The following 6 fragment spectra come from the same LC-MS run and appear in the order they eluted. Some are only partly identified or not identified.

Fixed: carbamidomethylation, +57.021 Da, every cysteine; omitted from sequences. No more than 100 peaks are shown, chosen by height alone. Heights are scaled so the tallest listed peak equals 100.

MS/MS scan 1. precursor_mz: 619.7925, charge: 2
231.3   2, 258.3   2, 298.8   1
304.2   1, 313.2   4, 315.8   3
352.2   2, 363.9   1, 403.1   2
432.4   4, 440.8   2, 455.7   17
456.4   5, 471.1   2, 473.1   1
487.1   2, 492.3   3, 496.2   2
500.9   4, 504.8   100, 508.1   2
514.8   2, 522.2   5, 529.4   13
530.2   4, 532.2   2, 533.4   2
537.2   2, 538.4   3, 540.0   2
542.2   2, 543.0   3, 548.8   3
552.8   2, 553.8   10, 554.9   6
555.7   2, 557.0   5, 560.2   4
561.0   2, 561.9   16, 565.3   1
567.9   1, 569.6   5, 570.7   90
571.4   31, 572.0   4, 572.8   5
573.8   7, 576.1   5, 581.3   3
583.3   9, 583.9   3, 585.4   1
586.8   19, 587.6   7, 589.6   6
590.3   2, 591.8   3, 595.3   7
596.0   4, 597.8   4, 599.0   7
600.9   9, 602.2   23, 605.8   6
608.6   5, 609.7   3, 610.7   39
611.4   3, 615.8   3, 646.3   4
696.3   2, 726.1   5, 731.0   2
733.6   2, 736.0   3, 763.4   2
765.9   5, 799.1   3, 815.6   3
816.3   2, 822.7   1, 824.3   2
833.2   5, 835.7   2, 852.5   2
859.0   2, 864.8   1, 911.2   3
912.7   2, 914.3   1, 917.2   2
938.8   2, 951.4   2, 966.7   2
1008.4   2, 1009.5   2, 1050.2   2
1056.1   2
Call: TEPSKS(ph)PGSLR
Match confidence: 0.99
Other possibilities: -
Formula: C48H84N15O21P; Theoretical neutral mass: 1237.5704 Da; Backbone bonds with an ion: 3 of 10; Source protein: Transcription factor 20 (Tcf20, Q9EPQ8)
Annotation: 455.7 [y9-H3PO4(2+)] | 504.8 [y9(2+)] | 529.4 [y5] | 530.2 [y5 isotope] | 570.7 [parent-H3PO4(2+)] | 610.7 [parent-H2O(2+)] | 696.3 [y6] | 1008.4 [y9]

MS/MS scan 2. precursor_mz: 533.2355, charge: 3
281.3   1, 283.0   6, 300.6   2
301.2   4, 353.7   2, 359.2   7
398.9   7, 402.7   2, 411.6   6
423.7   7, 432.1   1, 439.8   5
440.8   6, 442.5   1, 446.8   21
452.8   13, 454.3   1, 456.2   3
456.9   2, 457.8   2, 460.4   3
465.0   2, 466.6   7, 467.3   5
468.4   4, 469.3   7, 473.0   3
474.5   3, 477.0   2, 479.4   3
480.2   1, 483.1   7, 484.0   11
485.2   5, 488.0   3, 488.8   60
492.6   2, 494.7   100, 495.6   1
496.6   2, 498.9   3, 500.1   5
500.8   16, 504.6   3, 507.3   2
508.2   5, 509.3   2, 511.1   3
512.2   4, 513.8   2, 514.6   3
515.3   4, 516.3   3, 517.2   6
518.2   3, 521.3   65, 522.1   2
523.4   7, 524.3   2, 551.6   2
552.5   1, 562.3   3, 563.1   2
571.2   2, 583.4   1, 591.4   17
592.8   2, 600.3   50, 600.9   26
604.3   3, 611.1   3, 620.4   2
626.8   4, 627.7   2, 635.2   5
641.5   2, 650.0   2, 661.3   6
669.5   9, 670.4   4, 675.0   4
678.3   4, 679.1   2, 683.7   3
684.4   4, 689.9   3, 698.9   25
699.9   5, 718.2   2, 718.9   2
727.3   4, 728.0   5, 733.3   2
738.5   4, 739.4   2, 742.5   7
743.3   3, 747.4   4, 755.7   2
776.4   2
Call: SGSS(ph)PGLRDGSGTPSR
Match confidence: 0.90
Other possibilities: SGS(ph)SPGLRDGSGTPSR, 0.05
Formula: C59H101N22O28P; Theoretical neutral mass: 1596.6893 Da; Backbone bonds with an ion: 6 of 15; Source protein: Serine/arginine repetitive matrix protein 2 (Srrm2, Q8BTI8)
Annotation (best match): 359.2 [y3] | 452.8 [y14-H3PO4(3+)] | 488.8 [b10-H2O(2+)] | 500.8 [parent-H3PO4(3+)] | 517.2 [y5] | 518.2 [y5 isotope] | 591.4 [y12-H2O(2+)] | 600.3 [y12(2+)] | 604.3 [y6] | 661.3 [y7] | 776.4 [y8]

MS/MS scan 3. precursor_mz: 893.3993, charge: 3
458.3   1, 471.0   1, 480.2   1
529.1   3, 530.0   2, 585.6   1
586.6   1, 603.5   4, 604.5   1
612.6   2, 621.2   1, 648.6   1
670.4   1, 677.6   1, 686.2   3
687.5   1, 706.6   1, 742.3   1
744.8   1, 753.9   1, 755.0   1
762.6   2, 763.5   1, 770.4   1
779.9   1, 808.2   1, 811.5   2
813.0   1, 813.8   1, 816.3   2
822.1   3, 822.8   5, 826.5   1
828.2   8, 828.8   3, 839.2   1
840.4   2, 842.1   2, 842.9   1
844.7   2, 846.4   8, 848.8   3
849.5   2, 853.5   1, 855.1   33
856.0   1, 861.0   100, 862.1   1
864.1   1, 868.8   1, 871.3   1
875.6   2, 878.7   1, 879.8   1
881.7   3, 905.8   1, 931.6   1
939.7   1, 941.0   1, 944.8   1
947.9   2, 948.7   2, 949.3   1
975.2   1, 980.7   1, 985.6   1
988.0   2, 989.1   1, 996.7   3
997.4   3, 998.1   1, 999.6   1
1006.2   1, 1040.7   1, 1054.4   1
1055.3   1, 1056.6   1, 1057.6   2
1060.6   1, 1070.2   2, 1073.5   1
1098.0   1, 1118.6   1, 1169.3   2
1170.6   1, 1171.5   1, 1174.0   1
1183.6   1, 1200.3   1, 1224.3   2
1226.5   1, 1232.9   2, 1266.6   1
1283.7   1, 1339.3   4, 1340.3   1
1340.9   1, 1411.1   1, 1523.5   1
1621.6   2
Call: ITVEKDPDSALGIS(ph)DGETS(ph)PSSKGK
Match confidence: 0.75
Other possibilities: ITVEKDPDSALGIS(ph)DGETSPSS(ph)KGK, 0.10; ITVEKDPDSALGIS(ph)DGETSPS(ph)SKGK, 0.10
Source protein: Cordon-bleu protein-like 1 (Cobll1, Q3UMF0)
Annotation (best match): 686.2 [b6] | 822.1 [y23(3+)] | 855.1 [b17-H3PO4(2+)] | 861.0 [parent-H3PO4(3+)] | 881.7 [y17-H2O(2+)] | 947.9 [y19-H3PO4(2+)] | 988.0 [y19-H2O(2+)] | 996.7 [y19(2+)] | 1169.3 [b11] | 1232.9 [y23(2+)] | 1339.3 [y12] | 1340.3 [y12 isotope]

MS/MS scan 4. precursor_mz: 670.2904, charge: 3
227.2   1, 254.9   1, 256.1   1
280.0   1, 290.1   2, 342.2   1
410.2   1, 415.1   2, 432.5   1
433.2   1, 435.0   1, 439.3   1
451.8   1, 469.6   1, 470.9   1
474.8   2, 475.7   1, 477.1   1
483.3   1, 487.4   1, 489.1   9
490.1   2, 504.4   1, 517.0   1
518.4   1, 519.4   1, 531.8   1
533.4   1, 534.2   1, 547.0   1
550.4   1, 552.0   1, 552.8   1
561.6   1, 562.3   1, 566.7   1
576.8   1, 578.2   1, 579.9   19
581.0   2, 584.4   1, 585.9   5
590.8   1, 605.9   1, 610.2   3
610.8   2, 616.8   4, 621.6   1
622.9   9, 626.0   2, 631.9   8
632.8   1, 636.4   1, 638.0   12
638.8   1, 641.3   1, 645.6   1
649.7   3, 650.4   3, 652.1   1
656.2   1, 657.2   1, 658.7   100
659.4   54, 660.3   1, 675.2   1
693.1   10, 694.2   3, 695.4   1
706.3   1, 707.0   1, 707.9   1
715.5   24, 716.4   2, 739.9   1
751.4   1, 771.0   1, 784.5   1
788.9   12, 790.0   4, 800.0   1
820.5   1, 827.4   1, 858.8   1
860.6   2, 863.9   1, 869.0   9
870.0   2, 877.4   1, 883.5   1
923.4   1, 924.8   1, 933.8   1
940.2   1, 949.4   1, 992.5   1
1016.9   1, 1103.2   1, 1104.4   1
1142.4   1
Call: (ac)-TECFLPPSSS(ph)PSEHRR
Match confidence: 0.70
Other possibilities: (ac)-TECFLPPSSSPS(ph)EHRR, 0.25
Source protein: RalA-binding protein 1 (Ralbp1, Q62172)
Annotation (best match): 474.8 [y7(2+)] | 579.9 [b4] | 581.0 [b4 isotope] | 622.9 [y15(3+)] | 638.0 [parent-H3PO4(3+)] | 649.7 [y11-H2O(2+)] | 658.7 [y11(2+)] | 693.1 [b5] | 694.2 [b5 isotope] | 715.5 [y12(2+)] | 788.9 [y13(2+)] | 869.0 [y14(2+) or b15-H3PO4(2+)]

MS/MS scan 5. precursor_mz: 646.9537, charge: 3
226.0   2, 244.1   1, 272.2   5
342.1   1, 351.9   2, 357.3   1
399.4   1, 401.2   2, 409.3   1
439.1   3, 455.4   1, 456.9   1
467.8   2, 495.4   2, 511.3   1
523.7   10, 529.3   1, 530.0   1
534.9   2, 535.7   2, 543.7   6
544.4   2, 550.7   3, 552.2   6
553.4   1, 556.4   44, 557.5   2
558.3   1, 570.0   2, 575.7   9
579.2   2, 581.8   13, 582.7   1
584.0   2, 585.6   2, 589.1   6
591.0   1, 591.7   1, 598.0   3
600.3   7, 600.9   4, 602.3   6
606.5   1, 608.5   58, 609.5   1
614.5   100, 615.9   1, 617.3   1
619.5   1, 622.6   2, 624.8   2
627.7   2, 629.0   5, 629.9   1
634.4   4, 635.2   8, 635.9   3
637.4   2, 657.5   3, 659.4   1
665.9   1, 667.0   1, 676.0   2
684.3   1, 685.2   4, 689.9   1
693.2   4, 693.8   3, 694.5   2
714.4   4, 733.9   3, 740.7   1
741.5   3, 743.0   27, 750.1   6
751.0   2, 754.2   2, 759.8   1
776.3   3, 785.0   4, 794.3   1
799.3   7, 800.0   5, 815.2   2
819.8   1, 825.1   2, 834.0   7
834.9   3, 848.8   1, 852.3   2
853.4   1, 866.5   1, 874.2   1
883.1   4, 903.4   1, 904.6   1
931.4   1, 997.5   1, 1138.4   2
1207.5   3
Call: SSS(ph)LGDLLRES(ph)PQHPR
Match confidence: 0.40
Other possibilities: S(ph)SSLGDLLRES(ph)PQHPR, 0.35; SS(ph)SLGDLLRES(ph)PQHPR, 0.25
Source protein: Pleckstrin homology domain-containing family O member 2 (Plekho2, Q8K124)
Annotation (best match): 272.2 [y2] | 543.7 [y8(2+)] | 556.4 [b15-H3PO4(3+) or y14-H3PO4(3+)] | 570.0 [b10(2+)] | 600.3 [y9(2+)] | 614.5 [parent-H3PO4(3+)] | 634.4 [y5] | 693.8 [y12-H3PO4(2+)] | 714.4 [y11(2+)] | 743.0 [y12(2+)] | 799.3 [y13(2+)] | 1207.5 [b11-H3PO4]

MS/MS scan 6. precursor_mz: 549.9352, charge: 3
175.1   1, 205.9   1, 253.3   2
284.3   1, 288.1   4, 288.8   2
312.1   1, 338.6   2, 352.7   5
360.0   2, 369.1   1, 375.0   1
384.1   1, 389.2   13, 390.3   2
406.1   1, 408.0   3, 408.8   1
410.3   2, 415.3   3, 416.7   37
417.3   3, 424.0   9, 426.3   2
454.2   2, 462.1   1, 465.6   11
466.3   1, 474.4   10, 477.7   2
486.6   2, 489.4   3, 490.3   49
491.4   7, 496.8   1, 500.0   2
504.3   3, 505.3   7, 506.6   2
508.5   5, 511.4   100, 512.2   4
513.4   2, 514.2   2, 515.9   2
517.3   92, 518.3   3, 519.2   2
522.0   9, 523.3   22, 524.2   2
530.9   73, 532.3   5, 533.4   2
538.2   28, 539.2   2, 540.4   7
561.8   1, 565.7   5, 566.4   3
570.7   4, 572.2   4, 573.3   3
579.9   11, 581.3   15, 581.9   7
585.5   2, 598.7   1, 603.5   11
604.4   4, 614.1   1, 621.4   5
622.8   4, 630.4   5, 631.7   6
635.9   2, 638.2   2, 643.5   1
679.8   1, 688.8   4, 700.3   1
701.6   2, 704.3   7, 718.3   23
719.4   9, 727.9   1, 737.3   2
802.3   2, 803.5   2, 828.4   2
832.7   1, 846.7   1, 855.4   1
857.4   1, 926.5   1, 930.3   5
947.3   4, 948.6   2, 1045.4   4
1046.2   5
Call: LRSFS(ph)MQDLTTIR
Match confidence: 0.75
Other possibilities: LRS(ph)FSMQDLTTIR, 0.25
Source protein: Receptor expression-enhancing protein 1 (Reep1, Q8BGH4)
Annotation (best match): 288.1 [y2] | 352.7 [b6-H3PO4(2+)] | 389.2 [y3] | 390.3 [y3 isotope] | 416.7 [b7-H3PO4(2+)] | 424.0 [y7(2+)] | 465.6 [b7(2+)] | 474.4 [b8-H3PO4(2+)] | 489.4 [y8(2+)] | 490.3 [y4] | 491.4 [y4 isotope] | 504.3 [b4] | 517.3 [parent-H3PO4(3+)] | 523.3 [b8(2+)] | 530.9 [b9-H3PO4(2+)] | 579.9 [b9(2+)] | 581.3 [b10-H3PO4(2+)] | 603.5 [y5] | 604.4 [y5 isotope] | 630.4 [b10(2+)] | 631.7 [b11-H3PO4(2+)] | 704.3 [b6-H3PO4] | 718.3 [y6] | 719.4 [y6 isotope] | 802.3 [b6] | 930.3 [b7] | 1045.4 [b8]

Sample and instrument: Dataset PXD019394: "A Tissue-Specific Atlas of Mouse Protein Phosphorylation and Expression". The analysed material came from Mus musculus. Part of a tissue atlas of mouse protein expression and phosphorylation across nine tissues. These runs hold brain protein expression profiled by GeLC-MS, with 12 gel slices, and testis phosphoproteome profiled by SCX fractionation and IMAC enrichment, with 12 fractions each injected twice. The protease here was trypsin. The mass spectrometer used was LTQ Orbitrap, with CID as the fragmentation method. MS2 resolution: low (0.5 m/z tolerance).